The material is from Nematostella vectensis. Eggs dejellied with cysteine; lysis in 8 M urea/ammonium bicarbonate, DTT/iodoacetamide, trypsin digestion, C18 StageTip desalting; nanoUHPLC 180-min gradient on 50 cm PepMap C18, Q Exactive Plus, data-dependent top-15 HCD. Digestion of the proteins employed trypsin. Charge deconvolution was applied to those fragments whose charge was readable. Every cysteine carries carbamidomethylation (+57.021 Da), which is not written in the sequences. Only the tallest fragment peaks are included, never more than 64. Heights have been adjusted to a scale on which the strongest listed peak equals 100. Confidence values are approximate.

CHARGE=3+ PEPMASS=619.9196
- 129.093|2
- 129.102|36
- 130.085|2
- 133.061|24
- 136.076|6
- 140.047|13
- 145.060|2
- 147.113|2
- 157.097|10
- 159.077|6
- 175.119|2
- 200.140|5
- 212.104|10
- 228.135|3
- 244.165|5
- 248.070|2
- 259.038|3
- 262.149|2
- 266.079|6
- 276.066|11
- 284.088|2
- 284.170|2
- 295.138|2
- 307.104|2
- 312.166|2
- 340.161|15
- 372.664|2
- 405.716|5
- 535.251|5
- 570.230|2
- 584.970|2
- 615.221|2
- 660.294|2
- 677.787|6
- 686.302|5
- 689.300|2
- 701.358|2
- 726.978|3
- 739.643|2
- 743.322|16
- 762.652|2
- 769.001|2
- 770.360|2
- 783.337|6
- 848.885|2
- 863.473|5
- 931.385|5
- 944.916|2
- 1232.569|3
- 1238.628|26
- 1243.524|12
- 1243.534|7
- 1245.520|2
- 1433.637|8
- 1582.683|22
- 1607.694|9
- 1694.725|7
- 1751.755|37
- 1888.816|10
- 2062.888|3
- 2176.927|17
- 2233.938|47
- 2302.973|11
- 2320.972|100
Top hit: DCPNQPSQGMGGGGACHK - 90%
Mods: only the fixed ones
Share of listed intensity explained: 21%
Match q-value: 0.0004
Species: Nematostella vectensis
Measured neutral mass: 1856.737 Da
Order not fixed by the main ion series: D1-C2, P3-Q5, P6-Q8, G9-M10, G12-C16
Ions assigned: y1-18 = 129.102, y1-17 = 130.085, y1 = 147.113, a2 = 248.070, b2 = 276.066, y2 = 284.170, b5 = 615.221, y14-17^2 = 677.787, y7 = 686.302, y8 = 743.322, y16-17^2 = 783.337, y10 = 931.385, y13 = 1243.534, y16 = 1582.683